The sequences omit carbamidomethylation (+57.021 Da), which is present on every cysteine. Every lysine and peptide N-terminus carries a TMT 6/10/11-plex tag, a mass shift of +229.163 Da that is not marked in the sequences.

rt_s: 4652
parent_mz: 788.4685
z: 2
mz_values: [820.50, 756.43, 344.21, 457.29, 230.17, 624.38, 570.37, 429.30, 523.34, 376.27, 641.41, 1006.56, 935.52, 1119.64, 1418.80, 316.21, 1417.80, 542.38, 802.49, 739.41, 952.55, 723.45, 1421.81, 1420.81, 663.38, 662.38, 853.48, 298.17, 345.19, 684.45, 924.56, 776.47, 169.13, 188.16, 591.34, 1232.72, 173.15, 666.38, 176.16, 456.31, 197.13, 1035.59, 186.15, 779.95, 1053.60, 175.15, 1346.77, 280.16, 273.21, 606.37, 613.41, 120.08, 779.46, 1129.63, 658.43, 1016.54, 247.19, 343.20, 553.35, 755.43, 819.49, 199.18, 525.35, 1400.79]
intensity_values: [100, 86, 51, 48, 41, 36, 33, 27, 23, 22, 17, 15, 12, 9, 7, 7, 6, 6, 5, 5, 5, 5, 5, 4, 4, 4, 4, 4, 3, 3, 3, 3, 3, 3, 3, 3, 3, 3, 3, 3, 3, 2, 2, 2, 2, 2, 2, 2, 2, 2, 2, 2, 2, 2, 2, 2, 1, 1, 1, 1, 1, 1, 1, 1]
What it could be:
  NIIADPVTFK - firm
Mods: only the fixed ones
Calculated monoisotopic mass: 1574.9438 Da
Error: -13.5 ppm
Backbone bonds with an ion: 9 of 9
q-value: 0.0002
Stretches of unproven order: none
Peak identities:
* 120.08 = imm F
* 169.13 = int. PV-CO
* 197.13 = int. PV
* 230.17 = whole tag
* 280.16 = int. PVT-H2O
* 298.17 = int. PVT
* 316.21 = a1
* 344.21 = b1
* 376.27 = y1
* 429.30 = a2
* 457.29 = b2
* 523.34 = y2
* 542.38 = a3
* 553.35 = b3-NH3
* 570.37 = b3
* 606.37 = y3-H2O
* 613.41 = a4
* 624.38 = y3
* 641.41 = b4
* 723.45 = y4
* 739.41 = b5-NH3
* 756.43 = b5
* 779.46 = precursor-H2O^2
* 779.95 = precursor-NH3^2
* 802.49 = y5-H2O
* 820.50 = y5
* 853.48 = b6
* 924.56 = a7
* 935.52 = y6
* 952.55 = b7
* 1006.56 = y7
* 1035.59 = b8-H2O
* 1053.60 = b8
* 1119.64 = y8
* 1232.72 = y9

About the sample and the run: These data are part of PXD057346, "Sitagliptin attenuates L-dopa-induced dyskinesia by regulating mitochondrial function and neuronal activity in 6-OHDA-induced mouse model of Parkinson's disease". Origin (species): Mus musculus. The sample: run type: fraction series; material: striatum; mixed conditions: vehicle + L-dopa and sitagliptin + L-dopa; fraction: fraction 11. Enzymatic digestion was performed using trypsin. Measured on Orbitrap Exploris 240 (HCD).